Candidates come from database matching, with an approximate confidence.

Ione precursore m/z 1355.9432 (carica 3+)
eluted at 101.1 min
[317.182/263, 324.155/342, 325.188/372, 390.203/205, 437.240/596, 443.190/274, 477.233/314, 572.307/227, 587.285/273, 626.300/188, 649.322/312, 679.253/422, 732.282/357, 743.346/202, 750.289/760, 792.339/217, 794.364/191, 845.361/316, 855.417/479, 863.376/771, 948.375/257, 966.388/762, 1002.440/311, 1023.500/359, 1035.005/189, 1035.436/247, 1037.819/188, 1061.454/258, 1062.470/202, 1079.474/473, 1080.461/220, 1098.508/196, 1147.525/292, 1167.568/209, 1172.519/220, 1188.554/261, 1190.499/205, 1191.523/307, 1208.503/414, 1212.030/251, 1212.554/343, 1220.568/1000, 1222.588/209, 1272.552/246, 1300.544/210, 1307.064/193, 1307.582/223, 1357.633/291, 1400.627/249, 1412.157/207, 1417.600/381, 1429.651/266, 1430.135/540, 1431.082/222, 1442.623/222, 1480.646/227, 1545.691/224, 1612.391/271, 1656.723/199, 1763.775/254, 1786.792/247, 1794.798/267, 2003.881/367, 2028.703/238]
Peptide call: ADDTFEALCIEPFSSPPELPDVM[Oxidation]KPQDSGSSANEQAVQ, probability 90%
Modified residues: oxidation on M23 | Molecular formula: C173H265N43O66S2 | Theoretical neutral mass: 4064.8143 Da | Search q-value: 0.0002 | Protein match: Elongin-B (ELOB, Q15370) | Location: 81-118 | Protein's organism: Homo sapiens | Measured neutral mass: 4064.808 Da
Interpreted peaks: 317.182 -> y3, 324.155 -> internal-PPE, 443.190 -> internal-CIEP, 587.285 -> internal-PDVM[Oxidation]K, 679.253 -> b6, 732.282 -> b7-H2O, 750.289 -> b7, 845.361 -> b8-H2O, 863.376 -> b8, 948.375 -> b9-H2O, 966.388 -> b9, 1002.440 -> y19 2+, 1061.454 -> b10-H2O, 1079.474 -> b10, 1188.554 -> y23-CH4SO 2+, 1190.499 -> b11-H2O, 1208.503 -> b11, 1212.030 -> y23-NH3 2+, 1220.568 -> y23 2+, 1307.582 -> y25 2+, 1417.600 -> y14, 1429.651 -> y27 2+, 1545.691 -> y15, 2003.881 -> y19

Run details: Organism(s): Homo sapiens. Sample details: strain: HEK293; material: cell lysate; extract: GFP-Trap affinity pull-down. Digestion was done with trypsin. Fragmentation by HCD; spectra measured on Q Exactive HF-X.